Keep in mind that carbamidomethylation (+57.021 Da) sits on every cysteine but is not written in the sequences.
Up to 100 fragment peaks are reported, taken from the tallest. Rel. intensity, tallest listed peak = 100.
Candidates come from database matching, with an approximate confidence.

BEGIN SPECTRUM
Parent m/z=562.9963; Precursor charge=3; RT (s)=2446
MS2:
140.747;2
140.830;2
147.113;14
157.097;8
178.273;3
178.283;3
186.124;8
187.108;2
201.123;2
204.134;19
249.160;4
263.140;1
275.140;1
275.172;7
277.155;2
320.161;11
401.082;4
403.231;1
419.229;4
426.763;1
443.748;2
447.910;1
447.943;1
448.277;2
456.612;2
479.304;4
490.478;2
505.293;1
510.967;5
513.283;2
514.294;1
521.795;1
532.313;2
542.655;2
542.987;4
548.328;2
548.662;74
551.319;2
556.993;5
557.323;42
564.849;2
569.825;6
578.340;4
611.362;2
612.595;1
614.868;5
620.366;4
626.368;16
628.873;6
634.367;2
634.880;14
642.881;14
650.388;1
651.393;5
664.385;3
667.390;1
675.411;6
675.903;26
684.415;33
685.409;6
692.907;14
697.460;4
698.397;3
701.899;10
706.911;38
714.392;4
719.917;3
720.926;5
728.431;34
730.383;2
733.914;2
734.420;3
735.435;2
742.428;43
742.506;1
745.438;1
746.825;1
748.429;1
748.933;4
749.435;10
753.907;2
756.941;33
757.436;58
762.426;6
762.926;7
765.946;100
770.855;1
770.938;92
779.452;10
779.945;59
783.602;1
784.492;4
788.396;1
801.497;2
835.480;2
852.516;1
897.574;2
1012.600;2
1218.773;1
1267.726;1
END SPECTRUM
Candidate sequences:
- (carb)-IYVLLRRQAQQAGK | 90%
Mods: carbamylation on the N-terminus; Chemical formula: C74H127N25O20; Error: -1.1 ppm; Share of listed intensity explained: 62%; Residues the ladder does not order: Q8-Q10
Matched peaks:
  147.11 y1
  204.13 y2
  275.17 y3
  403.23 y4
  730.38 y7
  443.75 y8++
  521.80 y9++
  578.34 y10++
  634.88 y11++
  684.42 y12++
  456.61 y12+++
  765.95 y13++
  510.97 y13+++
  157.10 b1
  320.16 b2
  419.23 b3
  532.31 b4
  801.50 b6
  479.30 b7++
  642.88 b10++
  706.91 b11++
  742.43 b12++
  770.94 b13++
  186.12 y2-H2O
  187.11 y2-NH3
  513.28 y9-NH3++
  569.83 y10-NH3++
  626.37 y11-NH3++
  675.90 y12-NH3++
  757.44 y13-NH3++
  1267.73 b10-NH3
  634.37 b10-NH3++
  698.40 b11-NH3++
  733.91 b12-NH3++
  762.43 b13-NH3++
  556.99 parent-H2O+++
  557.32 parent-NH3+++
  263.14 internal YV
  734.42 b12-NH3++ M+1
  762.93 b13-NH3++ M+1

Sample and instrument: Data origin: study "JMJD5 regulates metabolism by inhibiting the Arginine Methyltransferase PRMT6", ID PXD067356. Species listed for the study: Homo sapiens and Mus musculus. The sample: genotype: JMJD5 catalytically dead mutant. Digestion was done with trypsin. Instrument and fragmentation method: Orbitrap Fusion Lumos, HCD.